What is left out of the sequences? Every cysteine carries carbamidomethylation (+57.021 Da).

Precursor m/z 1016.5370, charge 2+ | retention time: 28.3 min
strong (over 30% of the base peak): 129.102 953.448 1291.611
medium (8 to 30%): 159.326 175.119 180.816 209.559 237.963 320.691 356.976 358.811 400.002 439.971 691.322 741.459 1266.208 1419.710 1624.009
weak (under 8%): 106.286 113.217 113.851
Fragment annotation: 175.119 y1 +R, 691.322 y5, 1291.611 y10, 1419.710 y11 +K, 741.459 b6
Sequence: KKENIKPLQFDLENCR (very likely, 90%)
Modifications: only the fixed ones | Chemical formula: C88H146N26O27S | Precursor mass error: +1.1 ppm | Bond coverage: 4 of 15 | Measured neutral mass: 2031.059 Da | Order not shown by the fragments: K1-I5, P7-D11, L12-C15

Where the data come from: This sample is of Prevotella intermedia ATCC 25611 = DSM 20706 origin. The sample: strain: ATCC 25611; medium: brain-heart infusion and tryptic soy broth with hemin, vitamin K and cysteine; time: 24 h growth. Proteins were subjected to digestion with trypsin. Data were collected on Orbitrap Fusion Lumos.